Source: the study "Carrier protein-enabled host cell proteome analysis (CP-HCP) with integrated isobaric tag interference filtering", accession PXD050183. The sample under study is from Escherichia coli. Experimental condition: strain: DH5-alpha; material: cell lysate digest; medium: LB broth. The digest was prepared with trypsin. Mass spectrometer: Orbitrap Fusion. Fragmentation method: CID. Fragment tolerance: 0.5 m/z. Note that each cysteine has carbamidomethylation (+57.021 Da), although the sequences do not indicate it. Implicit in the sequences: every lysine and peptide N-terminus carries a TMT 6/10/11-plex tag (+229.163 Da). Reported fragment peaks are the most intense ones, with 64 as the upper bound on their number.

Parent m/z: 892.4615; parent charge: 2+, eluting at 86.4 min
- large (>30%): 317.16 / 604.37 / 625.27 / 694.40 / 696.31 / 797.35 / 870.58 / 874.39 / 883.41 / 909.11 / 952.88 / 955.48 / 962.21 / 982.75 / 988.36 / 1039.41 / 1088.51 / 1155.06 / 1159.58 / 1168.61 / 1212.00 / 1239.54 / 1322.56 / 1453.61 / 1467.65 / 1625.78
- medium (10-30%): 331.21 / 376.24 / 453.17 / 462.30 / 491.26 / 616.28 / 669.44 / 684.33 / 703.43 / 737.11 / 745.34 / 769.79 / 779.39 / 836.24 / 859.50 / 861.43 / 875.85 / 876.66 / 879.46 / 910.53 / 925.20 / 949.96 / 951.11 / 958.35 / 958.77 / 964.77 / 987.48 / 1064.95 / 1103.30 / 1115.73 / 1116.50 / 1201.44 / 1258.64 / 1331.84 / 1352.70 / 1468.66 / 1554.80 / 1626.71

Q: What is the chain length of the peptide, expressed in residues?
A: 14 residues.

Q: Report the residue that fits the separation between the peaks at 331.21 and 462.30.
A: Spacing 131.09 -> methionine (M), residue mass 131.04.

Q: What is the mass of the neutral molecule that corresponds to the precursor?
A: It is 1782.908 Da, since (m/z − 1.00728) × 2 gives that value.

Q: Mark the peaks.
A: 317.16 -> y3; 331.21 -> b1; 462.30 -> b2; 616.28 -> y6; 625.27 -> b3; 696.31 -> b4; 745.34 -> y7; 779.39 -> b5-H2O; 797.35 -> b5; 874.39 -> y8; 883.41 -> parent-H2O++; 910.53 -> b6; 987.48 -> y9; 1039.41 -> b7; 1088.51 -> y10; 1159.58 -> y11; 1168.61 -> b8; 1239.54 -> b9; 1322.56 -> y12; 1352.70 -> b10; 1453.61 -> y13; 1467.65 -> b11; 1468.66 -> b11 iso1

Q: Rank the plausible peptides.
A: TMYATLEEAIDAAR
Estimated confidence: 99%
Other possibilities: nothing close

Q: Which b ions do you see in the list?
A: b1, b2, b3, b4, b5, b6, b7, b8, b9, b10 and b11.